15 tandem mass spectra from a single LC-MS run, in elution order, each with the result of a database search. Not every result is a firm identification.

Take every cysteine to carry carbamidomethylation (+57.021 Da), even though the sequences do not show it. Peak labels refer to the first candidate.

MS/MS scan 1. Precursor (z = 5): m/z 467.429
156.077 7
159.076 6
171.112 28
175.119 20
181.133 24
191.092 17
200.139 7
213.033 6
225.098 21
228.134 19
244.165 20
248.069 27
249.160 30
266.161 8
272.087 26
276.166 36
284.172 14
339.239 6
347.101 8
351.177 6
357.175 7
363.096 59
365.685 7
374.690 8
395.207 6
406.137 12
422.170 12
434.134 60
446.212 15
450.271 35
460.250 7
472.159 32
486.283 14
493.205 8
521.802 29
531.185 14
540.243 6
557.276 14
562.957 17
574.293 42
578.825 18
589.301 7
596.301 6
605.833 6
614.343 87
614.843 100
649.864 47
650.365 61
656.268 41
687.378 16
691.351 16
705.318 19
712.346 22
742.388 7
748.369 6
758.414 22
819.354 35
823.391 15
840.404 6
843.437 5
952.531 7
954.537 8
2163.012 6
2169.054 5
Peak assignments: y_2 +HK = 284.172, y_5 +HYQ = 712.346, y_6 +Q = 840.404, y_19^3 = 748.369, b_2 +SC = 248.069, b_3 +D = 363.096, b_4 +A = 434.134, b_5 +P = 531.185, y_2-H2O = 266.161, y_3-NH3 = 395.207, y_6-NH3 = 823.391, y_14-NH3^2 = 843.437, a_4 = 406.137
Candidate: SCDAPPQVNHATIVQHYQHK selected as M+3 (probable, 85%)
Share of listed intensity explained: 19%; From protein: Complement factor H (LOC106599177, A0A1S3R0V0); Observed mass: 2332.109 Da (M+3 peak)

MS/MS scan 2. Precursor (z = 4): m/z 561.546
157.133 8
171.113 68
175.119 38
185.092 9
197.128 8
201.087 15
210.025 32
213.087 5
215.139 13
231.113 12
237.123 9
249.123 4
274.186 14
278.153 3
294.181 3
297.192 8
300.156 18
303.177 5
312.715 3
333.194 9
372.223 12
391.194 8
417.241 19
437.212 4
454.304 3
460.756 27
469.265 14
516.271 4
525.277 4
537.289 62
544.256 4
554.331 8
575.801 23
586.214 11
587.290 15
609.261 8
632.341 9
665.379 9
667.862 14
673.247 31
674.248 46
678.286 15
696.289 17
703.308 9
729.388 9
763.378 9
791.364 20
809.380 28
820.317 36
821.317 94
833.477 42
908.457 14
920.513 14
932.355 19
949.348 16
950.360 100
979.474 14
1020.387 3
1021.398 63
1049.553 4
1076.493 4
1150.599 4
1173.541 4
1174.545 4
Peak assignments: y_1 +R = 175.119, y_2 +Q = 303.177, y_4 +PH = 537.289, y_5 +K = 665.379, y_5^2 = 333.194, y_7 +PA = 833.477, y_7^2 = 417.241, y_8 +S = 920.513, y_8^2 = 460.756, y_9 +E = 1049.553, y_9^2 = 525.277, y_10 +T = 1150.599, y_10^2 = 575.801, y_11^2 +L = 632.341, y_12^2 +A = 667.862, b_3 +LDA = 300.156, b_4 +H = 437.212, b_6 +GD = 609.261, b_7 +S = 696.289, b_8 +L = 809.380, b_9 +V = 908.457, b_10 +A = 979.474, y_9-H2O^2 = 516.271, b_7-H2O = 678.286, b_8-H2O = 791.364, internal PAK = 297.192
Candidate: LDAHGDSLVALTESPAKPHQR selected as M+1 (confident, 99%)
Share of listed intensity explained: 37%; From protein: GDH/6PGL endoplasmic bifunctional protein (LOC106582765, A0A1S3P282); Observed mass: 2242.155 Da (M+1 peak)

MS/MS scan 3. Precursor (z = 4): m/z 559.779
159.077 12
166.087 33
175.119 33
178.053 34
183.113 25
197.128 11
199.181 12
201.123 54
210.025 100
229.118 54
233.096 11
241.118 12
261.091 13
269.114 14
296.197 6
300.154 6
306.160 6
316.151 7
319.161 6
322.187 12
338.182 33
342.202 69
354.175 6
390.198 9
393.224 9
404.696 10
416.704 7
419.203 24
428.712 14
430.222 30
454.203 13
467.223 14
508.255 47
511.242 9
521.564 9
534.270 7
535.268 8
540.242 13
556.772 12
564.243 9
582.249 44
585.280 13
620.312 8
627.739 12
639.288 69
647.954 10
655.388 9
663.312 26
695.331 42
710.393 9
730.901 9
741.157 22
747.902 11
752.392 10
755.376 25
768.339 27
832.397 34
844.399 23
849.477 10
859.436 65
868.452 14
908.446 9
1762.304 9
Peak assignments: y_3 +GDK = 319.161, y_7 = 755.376, y_8 +I = 868.452, y_9^2 +M(+15.99) = 508.255, y_10^2 +P = 556.772, y_11^2 +G = 585.280, b_2 +SA = 159.077
Candidate: SADMQHLGILGPM(+15.99)IHADIGDK selected as M+1 (probable, 85%)
Share of listed intensity explained: 10%; From protein: ferroxidase (cp, A0A1S3KL83); Observed mass: 2235.087 Da (M+1 peak)

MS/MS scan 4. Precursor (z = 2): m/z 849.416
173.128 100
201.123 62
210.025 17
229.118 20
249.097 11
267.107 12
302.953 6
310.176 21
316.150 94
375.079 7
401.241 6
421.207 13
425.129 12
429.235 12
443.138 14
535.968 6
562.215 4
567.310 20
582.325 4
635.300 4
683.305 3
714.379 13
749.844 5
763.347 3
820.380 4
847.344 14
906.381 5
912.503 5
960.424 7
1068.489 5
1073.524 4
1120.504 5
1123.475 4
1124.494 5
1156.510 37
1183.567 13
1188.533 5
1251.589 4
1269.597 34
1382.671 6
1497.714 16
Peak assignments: y_2 +YK = 310.176, y_4 +KE = 567.310, y_5 +F = 714.379, y_9 = 1156.510, y_10 +L = 1269.597, y_10^2 = 635.300, y_11 +L = 1382.671, y_12 +D = 1497.714, b_2 +SI = 201.123, b_3 +D = 316.150, b_4 +L = 429.235, y_3-H2O = 421.207, y_10-H2O = 1251.589, a_2 = 173.128, a_4 = 401.241, internal ID = 229.118, internal D(-18.01)DTE = 443.138
Candidate: SIDLLD(-18.01)DTEFKEYK (unlikely, 35%) / SIDLLDD(-18.01)TEFKEYK (unlikely, 35%) / SIDLLDDT(-18.01)EFKEYK (unlikely, 10%) / SIDLLDDTE(-18.01)FKEYK (unlikely, 10%)
Positional isomers that this scan does not fully resolve.
From protein: Apolipoprotein A-I (APOA1, B5XBH3); Observed mass: 1696.817 Da

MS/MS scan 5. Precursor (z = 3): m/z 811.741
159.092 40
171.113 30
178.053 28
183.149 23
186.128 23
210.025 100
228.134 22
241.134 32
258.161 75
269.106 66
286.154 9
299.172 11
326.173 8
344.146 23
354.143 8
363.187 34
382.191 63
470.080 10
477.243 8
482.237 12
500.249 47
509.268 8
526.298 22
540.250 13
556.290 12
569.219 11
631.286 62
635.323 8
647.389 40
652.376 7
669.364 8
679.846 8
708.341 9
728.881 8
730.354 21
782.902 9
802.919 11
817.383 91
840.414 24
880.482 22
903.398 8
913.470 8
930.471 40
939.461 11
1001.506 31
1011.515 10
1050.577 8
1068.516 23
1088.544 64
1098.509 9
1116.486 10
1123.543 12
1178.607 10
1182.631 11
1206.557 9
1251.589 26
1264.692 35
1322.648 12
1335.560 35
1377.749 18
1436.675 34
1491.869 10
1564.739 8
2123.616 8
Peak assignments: y_3 +SEK = 363.187, y_4 +H = 500.249, y_5 +M = 631.286, y_6 +V = 730.354, y_7 +S = 817.383, y_8 +L = 930.471, y_9 +A = 1001.506, y_10 +S = 1088.544, y_11 +Y = 1251.589, y_12 +A = 1322.648, y_13 +N = 1436.675, y_14^2 +K = 782.902, b_2 +AV = 171.113, b_3 +Q = 299.172, b_5 +NL = 526.298, b_10^2 = 556.290, b_11 +A = 1182.631, y_4-H2O = 482.237, y_20-NH3^2 = 1123.543, b_5-NH3 = 509.268, b_13-NH3^2 = 708.341, internal LDD = 344.146, internal HSE = 354.143, internal KNAY = 477.243
Candidate: AVQNLDDIKNAYSALSVMHSEK (likely, 75%)
Observed mass: 2432.201 Da

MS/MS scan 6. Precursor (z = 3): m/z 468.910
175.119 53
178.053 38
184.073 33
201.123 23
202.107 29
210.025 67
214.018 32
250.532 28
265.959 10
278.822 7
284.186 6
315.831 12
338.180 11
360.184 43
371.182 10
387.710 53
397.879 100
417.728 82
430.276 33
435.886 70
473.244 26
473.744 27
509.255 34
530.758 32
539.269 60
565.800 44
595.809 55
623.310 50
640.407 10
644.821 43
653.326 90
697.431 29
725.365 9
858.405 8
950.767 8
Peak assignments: y_1 +R = 175.119, y_4 +ALA = 430.276, y_6 +PL = 640.407, y_7 +G = 697.431, y_10^2 +NE(+37.95)V = 539.269, y_11^2 +I = 595.809, y_12^2 +D = 653.326, y_12^3 = 435.886, y_9-H2O^2 = 473.244, y_10-NH3^2 = 530.758, y_12-NH3^2 = 644.821, y_9-H2O^2 isotope = 473.744
Candidate: VDINEVGPLALAR with a calcium ion in place of two protons (+37.947 Da) (unlocalised) (probable, 90%)
Observed mass: 1403.708 Da

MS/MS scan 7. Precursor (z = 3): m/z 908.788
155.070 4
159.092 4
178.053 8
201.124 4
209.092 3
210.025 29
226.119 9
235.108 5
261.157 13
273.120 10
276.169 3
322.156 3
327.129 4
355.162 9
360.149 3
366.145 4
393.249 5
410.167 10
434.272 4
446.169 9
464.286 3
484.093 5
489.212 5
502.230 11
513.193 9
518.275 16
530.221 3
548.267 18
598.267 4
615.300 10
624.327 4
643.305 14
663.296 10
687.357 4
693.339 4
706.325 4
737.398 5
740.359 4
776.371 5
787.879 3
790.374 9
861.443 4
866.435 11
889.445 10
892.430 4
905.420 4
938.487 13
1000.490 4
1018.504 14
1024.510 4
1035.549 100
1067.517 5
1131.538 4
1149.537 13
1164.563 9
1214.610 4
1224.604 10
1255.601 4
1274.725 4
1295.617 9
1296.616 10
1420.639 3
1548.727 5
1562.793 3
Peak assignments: y_2 +NK = 261.157, y_5 +GTE = 548.267, y_6 +D = 663.296, y_7 +L = 776.371, y_8 +E = 905.420, y_9 +L = 1018.504, y_10 +M = 1149.537, y_11 +F = 1296.616, y_13 +DH = 1548.727, b_2 +KF = 276.169, y_9-H2O = 1000.490, y_10-H2O = 1131.538
Candidate: KFSVVDQEKIDHFMLELDGTENK selected as M+2 (probable, 90%)
Share of listed intensity explained: 18%; Observed mass: 2723.342 Da (M+2 peak)

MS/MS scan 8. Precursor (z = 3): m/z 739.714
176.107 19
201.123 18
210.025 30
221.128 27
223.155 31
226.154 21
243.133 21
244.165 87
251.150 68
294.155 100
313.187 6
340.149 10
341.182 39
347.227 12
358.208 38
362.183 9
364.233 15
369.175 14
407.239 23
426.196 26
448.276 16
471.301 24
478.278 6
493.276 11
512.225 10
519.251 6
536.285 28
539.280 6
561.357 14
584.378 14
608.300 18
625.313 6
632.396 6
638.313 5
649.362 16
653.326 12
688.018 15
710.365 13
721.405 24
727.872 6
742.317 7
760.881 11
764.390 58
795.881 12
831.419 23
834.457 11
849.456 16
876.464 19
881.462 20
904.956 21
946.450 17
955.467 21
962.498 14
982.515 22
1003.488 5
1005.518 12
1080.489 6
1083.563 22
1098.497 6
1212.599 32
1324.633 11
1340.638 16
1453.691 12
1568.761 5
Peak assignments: y_2 +PK = 244.165, y_3 +N = 358.208, y_4 +I = 471.301, y_5 +I = 584.378, y_7 +CH = 881.462, y_8 +T = 982.515, y_9 +T = 1083.563, y_10 +E = 1212.599, y_11 +Q = 1340.638, y_13 +DL = 1568.761, y_16^2 +LEL = 962.498, b_2 +(+43.01)-LH = 294.155, b_3 +L = 407.239, b_4 +E = 536.285, b_5 +L = 649.362, b_6 +D = 764.390, b_8 +LQ = 1005.518, y_2-H2O = 226.154, y_3-NH3 = 341.182, internal HL-CO = 223.155, internal LE = 243.133, internal HL = 251.150, internal HII = 364.233, internal HIIN = 478.278, internal HLEL = 493.276, internal TCHI = 512.225
Candidate: (+43.01)-LHLELDLQETTCHIINPK (probable, 85%)
Share of listed intensity explained: 59%; From protein: Alpha-2-HS-glycoprotein 1 (ahsg1, A0A1S3KKE9); Observed mass: 2216.120 Da

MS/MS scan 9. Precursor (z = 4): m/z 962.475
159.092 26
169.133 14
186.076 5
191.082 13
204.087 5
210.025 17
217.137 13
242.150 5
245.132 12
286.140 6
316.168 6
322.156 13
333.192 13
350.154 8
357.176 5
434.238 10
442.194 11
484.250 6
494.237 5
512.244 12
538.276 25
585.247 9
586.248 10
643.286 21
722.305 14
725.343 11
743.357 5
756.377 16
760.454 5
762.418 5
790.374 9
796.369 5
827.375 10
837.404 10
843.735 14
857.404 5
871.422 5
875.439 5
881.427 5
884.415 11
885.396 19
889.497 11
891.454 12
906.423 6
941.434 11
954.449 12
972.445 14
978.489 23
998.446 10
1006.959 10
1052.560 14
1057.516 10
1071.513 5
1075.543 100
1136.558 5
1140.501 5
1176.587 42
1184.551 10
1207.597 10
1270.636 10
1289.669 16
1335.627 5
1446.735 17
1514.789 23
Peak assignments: y_2 +WK = 333.192, y_3 +T = 434.238, y_6 +QSL = 762.418, y_7 +E = 891.454, y_8 +S = 978.489, y_9 +P = 1075.543, y_9^2 = 538.276, y_10 +T = 1176.587, y_11 +L = 1289.669, b_5 = 512.244, b_6 +M = 643.286, b_7 +L = 756.377, b_9 +ES = 972.445, b_15^2 = 827.375, b_17^2 +LD = 941.434, b_18^2 +N = 998.446, y_2-NH3 = 316.168, y_9-H2O = 1057.516, y_23-H2O^2 = 1270.636, b_4-H2O = 357.176, b_5-H2O = 494.237, b_9-H2O = 954.449, b_10-H2O = 1140.501, b_21-H2O^2 = 1184.551, a_5 = 484.250, internal ML-CO = 217.137, internal ML = 245.132, internal DGL = 286.140, internal PSEQ = 442.194, Imm-W = 159.092
Candidate: ATTTHMLESWESAAHLDNKFDGLLTPSEQSLTWK selected as M+2 (probable, 85%) / ATTTHMLESWESAAHLDN(+0.98)KFDGLLTPSEQSLTWK selected as M+1 (unlikely, 5%)
Deamidation and a 13C precursor both add about 1 Da.
Share of listed intensity explained: 59%; From protein: Apolipoprotein B-100 (apoba, A0A1S3SQ44); Observed mass: 3845.871 Da (M+2 peak)

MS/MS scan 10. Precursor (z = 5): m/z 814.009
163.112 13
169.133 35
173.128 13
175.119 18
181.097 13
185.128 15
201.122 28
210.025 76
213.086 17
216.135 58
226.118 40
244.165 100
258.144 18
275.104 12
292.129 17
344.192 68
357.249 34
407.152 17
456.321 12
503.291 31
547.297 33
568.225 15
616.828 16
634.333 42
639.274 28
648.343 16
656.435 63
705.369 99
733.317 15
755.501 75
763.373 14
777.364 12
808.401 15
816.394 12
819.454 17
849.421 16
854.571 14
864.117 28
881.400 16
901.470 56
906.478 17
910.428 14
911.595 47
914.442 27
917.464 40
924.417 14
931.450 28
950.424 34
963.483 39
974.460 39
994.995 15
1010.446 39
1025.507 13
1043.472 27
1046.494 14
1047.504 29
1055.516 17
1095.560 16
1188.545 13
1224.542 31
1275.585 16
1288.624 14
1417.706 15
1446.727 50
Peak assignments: y_2 +PK = 244.165, y_3 +L = 357.249, y_4 +V = 456.321, y_6 +SI = 656.435, y_7 +V = 755.501, y_8 +V = 854.571, y_9 +G = 911.595, b_2 +SK = 216.135, b_3 +Q = 344.192, b_19^2 = 1010.446, internal TGV = 258.144
Candidate: SKQPIMSHFGGEGCSTDSIKVQTSIDEMTGVVSIVLPK selected as M+3 (likely, 65%) / SKQPIMSHFGGEGCSTDSIKVQ(+0.98)TSIDEMTGVVSIVLPK selected as M+2 (unlikely, 20%)
Deamidation and a 13C precursor both add about 1 Da.
From protein: LOW QUALITY PROTEIN: complement factor I (cfi, A0ABM3EF61); Observed mass: 4065.009 Da (M+3 peak)

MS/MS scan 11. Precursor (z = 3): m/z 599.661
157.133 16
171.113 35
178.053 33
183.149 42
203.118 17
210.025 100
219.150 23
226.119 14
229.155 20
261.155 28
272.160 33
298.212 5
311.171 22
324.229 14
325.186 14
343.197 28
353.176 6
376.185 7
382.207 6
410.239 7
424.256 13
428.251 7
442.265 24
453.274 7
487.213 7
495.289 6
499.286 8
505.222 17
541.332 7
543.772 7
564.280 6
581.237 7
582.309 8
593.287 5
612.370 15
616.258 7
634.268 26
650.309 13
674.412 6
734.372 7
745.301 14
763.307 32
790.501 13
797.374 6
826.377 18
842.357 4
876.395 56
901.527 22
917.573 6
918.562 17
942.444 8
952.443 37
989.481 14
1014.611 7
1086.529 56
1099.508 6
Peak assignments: y_2 +NK = 261.155, y_3 +N(+0.98) = 376.185, y_4 +E = 505.222, y_5 +E = 634.268, y_6 +E = 763.307, y_7 +L = 876.395, y_8 +L = 989.481, y_9 +P = 1086.529, y_9^2 = 543.772, b_2 +GI = 171.113, b_5 +VSA = 428.251, b_6 +L = 541.332, b_7 +A = 612.370, y_4-H2O = 487.213, y_5-H2O = 616.258, y_6-H2O = 745.301, b_5-H2O = 410.239, internal SAL = 272.160, internal PLL = 324.229, internal SALA = 343.197, internal PLLE = 453.274, internal PLLEE = 582.309
Candidate: GIVSALAVPLLEEEN(+0.98)NK (probable, 90%) / GIVSALAVPLLEEENN(+0.98)K (unlikely, 5%)
Positional isomers that this scan does not fully resolve.
Share of listed intensity explained: 44%; Observed mass: 1795.961 Da

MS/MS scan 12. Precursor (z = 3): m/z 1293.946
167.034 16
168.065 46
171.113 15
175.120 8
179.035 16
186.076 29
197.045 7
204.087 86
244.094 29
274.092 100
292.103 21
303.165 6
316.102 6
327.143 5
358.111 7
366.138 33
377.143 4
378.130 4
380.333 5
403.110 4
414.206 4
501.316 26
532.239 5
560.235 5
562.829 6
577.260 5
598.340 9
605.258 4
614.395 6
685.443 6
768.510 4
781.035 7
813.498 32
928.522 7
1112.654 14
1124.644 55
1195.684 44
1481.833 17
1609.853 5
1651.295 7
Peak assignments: y_1 +R = 175.120, y_4 +PTK = 501.316, y_5 +L = 614.395, y_6 +A = 685.443, y_7 +Q = 813.498, y_8 +D = 928.522, y_10 +PV = 1124.644, y_10^2 = 562.829, y_11 +A = 1195.684, y_11^2 = 598.340, b_2 +GI = 171.113, b_4 +DQ = 414.206, b_5 +Y = 577.260, b_5-NH3 = 560.235, internal DDF = 378.130, internal DGDD = 403.110
Candidate: GIDQYSYDGDDFLAFDDVTMQWVAPVDQALPTKR selected as M+3 (probable, 85%) / GIDQYSYDGDDFLAFDDVTMQ(+0.98)WVAPVDQALPTKR selected as M+2 (unlikely, 5%)
Deamidation and a 13C precursor both add about 1 Da.
Share of listed intensity explained: 33%; Observed mass: 3878.816 Da (M+3 peak)

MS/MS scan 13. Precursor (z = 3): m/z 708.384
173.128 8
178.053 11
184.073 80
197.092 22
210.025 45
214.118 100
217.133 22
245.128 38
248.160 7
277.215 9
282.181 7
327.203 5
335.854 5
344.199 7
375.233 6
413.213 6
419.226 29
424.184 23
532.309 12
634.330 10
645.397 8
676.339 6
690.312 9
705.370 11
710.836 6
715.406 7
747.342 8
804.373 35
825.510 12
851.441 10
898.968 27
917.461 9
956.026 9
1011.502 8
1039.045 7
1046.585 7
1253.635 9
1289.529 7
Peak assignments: y_2 +TK = 248.160, y_4 +GN = 419.226, y_5 +L = 532.309, y_6 +L = 645.397, y_9 +SQE(+21.98) = 1011.502, y_11 +EL = 1253.635, y_16^2 = 898.968, b_2 +VN = 214.118, b_3 +L = 327.203, y_3-H2O = 344.199, b_2-NH3 = 197.092
Candidate: VNLPFVSLELSQELLGNTK and a sodium ion in place of a proton (+21.982 Da), position not fixed by the fragments (possible, 40%)
Observed mass: 2122.130 Da

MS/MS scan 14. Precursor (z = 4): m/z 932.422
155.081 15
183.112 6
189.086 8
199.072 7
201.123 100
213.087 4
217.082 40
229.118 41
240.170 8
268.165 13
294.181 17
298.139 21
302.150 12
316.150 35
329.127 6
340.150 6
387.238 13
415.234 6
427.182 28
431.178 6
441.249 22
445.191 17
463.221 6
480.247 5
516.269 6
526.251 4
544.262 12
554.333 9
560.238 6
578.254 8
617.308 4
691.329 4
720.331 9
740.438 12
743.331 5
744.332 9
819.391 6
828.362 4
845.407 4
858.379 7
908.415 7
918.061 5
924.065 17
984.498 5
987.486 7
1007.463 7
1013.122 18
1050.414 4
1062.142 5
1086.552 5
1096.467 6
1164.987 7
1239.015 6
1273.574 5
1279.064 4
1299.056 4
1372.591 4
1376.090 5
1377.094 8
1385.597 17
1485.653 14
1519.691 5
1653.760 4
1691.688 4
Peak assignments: y_2 +FK = 294.181, y_3 +F = 441.249, y_4 +I = 554.333, y_6 +SV = 740.438, y_8 +ED = 984.498, y_10 +CE = 1273.574, y_12 +PD = 1485.653, y_12^2 = 743.331, y_22^2 = 1279.064, b_2 +DI = 229.118, b_3 +S = 316.150, b_4 +E = 445.191, b_5 +V = 544.262, b_6 +F = 691.329, b_8 +PG = 845.407, b_16^2 = 858.379, y_24-H2O^2 = 1376.090, b_3-H2O = 298.139, b_4-H2O = 427.182, b_5-H2O = 526.251, a_2 = 201.123, a_5 = 516.269, internal PG = 155.081, internal SE-CO = 189.086, internal SE-H2O = 199.072, internal PD = 213.087, internal SE = 217.082, internal PGI = 268.165, internal FPG = 302.150, internal CPA = 329.127, internal FPGI = 415.234, internal EDSV = 431.178, internal SEVF = 463.221, internal PGIPD = 480.247, internal PGIPDH = 617.308
Candidate: DISEVFPGIPDHLDAAVVCPAPDCEEDSVIFFK with a calcium ion in place of two protons (+37.947 Da) (unlocalised) (probable, 90%)
From protein: Hemopexin (hpxa, A0A1S3PQV6); Observed mass: 3725.659 Da

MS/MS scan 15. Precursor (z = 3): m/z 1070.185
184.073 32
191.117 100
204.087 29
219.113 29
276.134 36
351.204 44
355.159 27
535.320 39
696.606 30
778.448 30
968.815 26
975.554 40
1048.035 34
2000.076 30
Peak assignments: y_3 +FGK = 351.204, y_5 +AL = 535.320, y_9 = 975.554, b_2 +AF = 219.113, b_3 +G = 276.134, a_2 = 191.117
Candidate: AFGYNM(+15.99)DIWEIGIEGKDFEPTIEALFGK selected as M+2 (possible, 45%) / AFGYNMDIW(+15.99)EIGIEGKDFEPTIEALFGK selected as M+2 (unlikely, 5%)
Positional isomers that this scan does not fully resolve.
Observed mass: 3207.533 Da (M+2 peak)

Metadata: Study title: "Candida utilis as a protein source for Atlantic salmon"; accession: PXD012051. In terms of species, the sample is from Salmo salar. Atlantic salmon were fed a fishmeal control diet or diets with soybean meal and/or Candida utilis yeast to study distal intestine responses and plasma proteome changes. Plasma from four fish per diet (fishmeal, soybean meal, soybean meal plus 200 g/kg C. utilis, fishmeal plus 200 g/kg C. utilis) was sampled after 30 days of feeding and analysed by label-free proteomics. Recorded for this sample: material: blood plasma. enzyme=trypsin. The instrument was Q Exactive.